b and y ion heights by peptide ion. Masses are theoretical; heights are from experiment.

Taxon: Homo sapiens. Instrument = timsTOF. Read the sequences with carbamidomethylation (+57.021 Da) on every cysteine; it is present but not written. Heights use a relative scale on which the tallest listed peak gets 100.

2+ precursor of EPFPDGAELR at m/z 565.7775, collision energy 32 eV
  288.203 ... 76 "y2"
  374.171 ... 94 "b3"
  417.246 ... 36 "y3"
  545.304 ... 100 "y5"
  660.331 ... 66 "y6"
  757.384 ... 65 "y7"
  904.452 ... 99 "y8"

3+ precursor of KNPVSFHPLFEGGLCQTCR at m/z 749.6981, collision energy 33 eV
  362.647 ... 100 "y5 2+"
  439.266 ... 70 "b4"
  454.243 ... 80 "b8 2+"
  510.785 ... 57 "b9 2+"
  564.256 ... 60 "y4"
  584.319 ... 43 "b10 2+"
  673.367 ... 41 "b6"
  719.334 ... 51 "y12 2+"
  724.286 ... 8 "y5"
  787.864 ... 77 "y13 2+"
  810.426 ... 76 "b7"
  837.371 ... 32 "y6"
  894.392 ... 40 "y7"
  951.414 ... 8 "y8"
  1002.975 ... 95 "y17 2+"
  1059.996 ... 40 "y18 2+"
  1080.456 ... 9 "y9"
  1227.525 ... 48 "y10"
  1574.720 ... 24 "y13"

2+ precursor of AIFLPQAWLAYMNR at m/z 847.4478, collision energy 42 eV
  289.162 ... 57 "y2"
  332.197 ... 89 "b3"
  445.281 ... 56 "b4"
  583.266 ... 34 "y4"
  670.392 ... 72 "b6"
  767.387 ... 61 "y6"
  953.466 ... 61 "y7"
  1152.562 ... 44 "y9"
  1249.615 ... 100 "y10"